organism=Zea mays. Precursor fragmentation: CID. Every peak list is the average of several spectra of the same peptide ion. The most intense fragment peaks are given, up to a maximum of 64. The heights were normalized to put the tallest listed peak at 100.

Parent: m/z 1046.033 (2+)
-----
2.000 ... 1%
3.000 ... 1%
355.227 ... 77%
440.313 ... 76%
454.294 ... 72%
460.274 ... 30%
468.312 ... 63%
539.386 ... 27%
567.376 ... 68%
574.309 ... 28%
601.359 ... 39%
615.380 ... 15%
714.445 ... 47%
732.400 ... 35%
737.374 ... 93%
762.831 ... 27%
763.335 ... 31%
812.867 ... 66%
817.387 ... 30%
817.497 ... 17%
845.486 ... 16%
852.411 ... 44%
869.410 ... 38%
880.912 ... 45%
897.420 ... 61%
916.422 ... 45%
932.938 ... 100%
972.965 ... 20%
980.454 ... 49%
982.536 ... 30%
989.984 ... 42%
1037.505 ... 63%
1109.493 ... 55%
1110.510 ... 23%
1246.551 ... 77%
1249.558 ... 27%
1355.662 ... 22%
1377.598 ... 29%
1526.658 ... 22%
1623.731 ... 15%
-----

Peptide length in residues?
Peptide length = 18 residues.

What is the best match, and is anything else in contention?
LIAGIVFMHEQDYNEALK (confidence 99%)

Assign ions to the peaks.
b4: 355.23
a5: 440.31
y4: 460.27
b5: 468.31
a6: 539.39
b6: 567.38
y5: 574.31
b7: 714.45
y6: 737.37
y12²⁺: 762.83
y12²⁺ M+1: 763.34
a8: 817.50
b8: 845.49
y7: 852.41
b15²⁺: 880.91
y15²⁺: 897.42
b16²⁺: 916.42
y16²⁺: 932.94
b17²⁺: 972.97
y8: 980.45
b9: 982.54
p-NH3²⁺: 1037.51
y9: 1109.49
y9 M+1: 1110.51
y10: 1246.55
y11: 1377.60
y13: 1623.73

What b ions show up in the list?
b4, b5, b6, b7, b8, b9, b15, b16 and b17.

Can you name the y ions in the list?
y4, y5, y6, y7, y8, y9, y10, y11, y12, y13, y15 and y16.

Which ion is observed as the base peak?
The identity of the m/z 932.938 peak is y16²⁺: the last 16 residues (AGIVFMHEQDYNEALK), charge 2+.